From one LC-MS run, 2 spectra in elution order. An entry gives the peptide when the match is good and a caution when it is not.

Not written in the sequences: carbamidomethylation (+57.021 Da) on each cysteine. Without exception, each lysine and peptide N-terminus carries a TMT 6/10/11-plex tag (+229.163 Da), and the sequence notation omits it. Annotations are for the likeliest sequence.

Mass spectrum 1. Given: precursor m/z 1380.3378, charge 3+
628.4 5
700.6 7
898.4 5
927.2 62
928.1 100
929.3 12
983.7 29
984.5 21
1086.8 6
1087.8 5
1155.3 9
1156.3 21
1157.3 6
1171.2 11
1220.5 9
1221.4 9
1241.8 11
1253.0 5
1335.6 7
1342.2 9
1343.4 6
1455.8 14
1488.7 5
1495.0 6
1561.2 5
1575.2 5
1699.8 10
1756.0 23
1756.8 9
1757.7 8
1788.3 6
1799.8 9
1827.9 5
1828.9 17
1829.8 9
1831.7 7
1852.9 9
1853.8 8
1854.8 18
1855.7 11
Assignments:
628.4: y5
898.4: y8
927.2: y17^2+
983.7: y18^2+
1155.3: y21^2+
1241.8: b10
1756.0: y16
1827.9: b15
1852.9: y17
1853.8: y17 isotope
Rank 1: VEEADGGLQINVDEEPFVLPPAGEMEQDAQAPDLQR via the M+3 peak
Probability: 0.50
Other contenders: VEEADGGLQIN[Deamidated]VDEEPFVLPPAGEMEQDAQAPDLQR via the M+2 peak, 0.10; something unlisted, 0.40

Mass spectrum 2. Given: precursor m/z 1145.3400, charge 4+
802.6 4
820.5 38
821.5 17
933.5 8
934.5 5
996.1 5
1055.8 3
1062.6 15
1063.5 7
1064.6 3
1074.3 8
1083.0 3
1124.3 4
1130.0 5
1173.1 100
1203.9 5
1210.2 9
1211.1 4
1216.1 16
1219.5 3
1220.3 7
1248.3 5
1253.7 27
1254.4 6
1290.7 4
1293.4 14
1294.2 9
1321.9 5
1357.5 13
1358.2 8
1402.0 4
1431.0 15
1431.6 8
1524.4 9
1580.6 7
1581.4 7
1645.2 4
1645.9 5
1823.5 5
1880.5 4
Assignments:
802.6: b6
820.5: y5
821.5: y5 isotope
933.5: y6
934.5: y6 isotope
1062.6: y7
1063.5: y7 isotope
1173.1: b28^3+
1219.5: b18^2+
1290.7: y9
1293.4: b19^2+
1321.9: b20^2+
1357.5: b21^2+
1431.0: b22^2+
1823.5: b29^2+
Rank 1: VFVGGLSPDTSEEQIKEYFGAFGEIEN[Deamidated]IELPMDTK
Probability: 0.35
Other contenders: VFVGGLSPDTSEEQ[Deamidated]IKEYFGAFGEIENIELPMDTK, 0.20; something unlisted, 0.45

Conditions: Sample from Homo sapiens. The peptides come from proteins digested with trypsin. MS/MS on Orbitrap Fusion Lumos, fragmentation by CID. Expect fragment mass errors of up to 0.5 m/z.